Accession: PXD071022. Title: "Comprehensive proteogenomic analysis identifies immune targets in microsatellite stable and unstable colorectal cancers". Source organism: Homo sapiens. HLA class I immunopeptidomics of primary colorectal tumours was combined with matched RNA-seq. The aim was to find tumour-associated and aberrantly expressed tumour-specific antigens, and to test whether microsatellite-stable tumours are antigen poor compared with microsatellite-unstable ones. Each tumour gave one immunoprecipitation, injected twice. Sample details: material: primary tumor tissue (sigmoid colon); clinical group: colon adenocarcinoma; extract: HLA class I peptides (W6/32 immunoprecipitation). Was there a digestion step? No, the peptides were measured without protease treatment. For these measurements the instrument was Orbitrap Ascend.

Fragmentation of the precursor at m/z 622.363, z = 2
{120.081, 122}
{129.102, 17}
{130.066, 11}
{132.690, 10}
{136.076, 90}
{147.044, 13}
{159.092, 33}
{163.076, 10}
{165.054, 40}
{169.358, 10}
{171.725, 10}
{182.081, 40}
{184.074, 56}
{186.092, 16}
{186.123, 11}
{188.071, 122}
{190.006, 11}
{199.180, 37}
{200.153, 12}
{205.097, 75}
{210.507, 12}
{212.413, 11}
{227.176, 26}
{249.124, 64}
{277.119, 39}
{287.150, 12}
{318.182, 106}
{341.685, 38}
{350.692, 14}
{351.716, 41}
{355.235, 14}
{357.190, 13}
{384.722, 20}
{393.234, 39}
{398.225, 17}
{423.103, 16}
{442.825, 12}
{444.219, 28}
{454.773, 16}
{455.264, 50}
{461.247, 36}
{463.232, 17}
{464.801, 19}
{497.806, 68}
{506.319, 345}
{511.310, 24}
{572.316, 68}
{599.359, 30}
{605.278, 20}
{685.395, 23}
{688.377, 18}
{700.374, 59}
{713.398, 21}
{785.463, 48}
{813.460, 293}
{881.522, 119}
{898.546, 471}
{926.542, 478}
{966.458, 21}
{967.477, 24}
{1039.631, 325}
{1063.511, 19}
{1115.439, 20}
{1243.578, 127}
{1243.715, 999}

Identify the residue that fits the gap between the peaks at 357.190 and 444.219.
Here the gap is 87.029, a match for serine (S) with its residue mass of 87.032.

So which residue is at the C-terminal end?
That is tryptophan (W).

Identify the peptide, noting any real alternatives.
REASKQLLLW
Confidence: 99%

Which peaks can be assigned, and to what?
p 1243.715 | b8 926.542 | a8 898.546 | b9 1039.631 | b7 813.460 | y2 318.182 | y1 205.097 | b5 572.316 | b6 700.374 | b8-NH3^2 455.264 | a7 785.463 | b6-H2O^2 341.685 | W immonium 159.092 | b4 444.219 | b9-H2O^2 511.310 | b7-H2O^2 398.225 | b8-H2O^2 454.773 | b6^2 350.692 | internal QLL 355.235 | b3 357.190

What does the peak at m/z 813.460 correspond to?
At m/z 813.460: b7, corresponding to the first 7 residues (REASKQL), charge 1+.